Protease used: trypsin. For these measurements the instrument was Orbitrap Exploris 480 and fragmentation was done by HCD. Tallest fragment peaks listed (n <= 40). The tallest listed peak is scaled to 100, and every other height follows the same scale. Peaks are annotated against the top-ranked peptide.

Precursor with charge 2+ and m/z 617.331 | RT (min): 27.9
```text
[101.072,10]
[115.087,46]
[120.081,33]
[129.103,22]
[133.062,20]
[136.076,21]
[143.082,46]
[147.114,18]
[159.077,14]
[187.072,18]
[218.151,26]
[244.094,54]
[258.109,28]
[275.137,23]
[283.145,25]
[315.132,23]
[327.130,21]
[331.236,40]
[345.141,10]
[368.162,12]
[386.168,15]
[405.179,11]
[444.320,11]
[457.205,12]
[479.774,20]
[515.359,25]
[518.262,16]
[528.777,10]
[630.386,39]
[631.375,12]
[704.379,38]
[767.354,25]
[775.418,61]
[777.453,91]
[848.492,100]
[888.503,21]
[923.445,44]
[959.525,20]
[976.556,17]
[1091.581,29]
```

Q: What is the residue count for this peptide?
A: 12 residues in total.

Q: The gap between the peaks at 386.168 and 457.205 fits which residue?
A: Difference 71.037, in line with alanine (A) (residue mass 71.037).

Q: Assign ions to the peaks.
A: y1 +K = 147.114, y2 +A = 218.151, y3 +L = 331.236, y4 +I = 444.320, y5 +A = 515.359, y6 +D = 630.386, y7 +F = 777.453, y8 +A = 848.492, y9 +Q = 976.556, y10 +D = 1091.581, b2 +AA = 143.082, b3 +D = 258.109, b4 +Q = 386.168, b5 +A = 457.205, y1-18 = 129.103, y9-17 = 959.525, y9-18^2 = 479.774, b4-18 = 368.162, a2 = 115.087, internal-ADQ = 315.132, internal-AFDA = 405.179, Imm-Q = 101.072, Imm-F = 120.081

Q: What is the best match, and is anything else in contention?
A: AADQAFDAILAK, probability 0.99
Probably co-isolated: DAGTIAGMEVLR (2+, m/z 616.82): b2 = 187.072, b3 = 244.094, b4 = 345.141, y6 = 704.379, y7 = 775.418, y8 = 888.503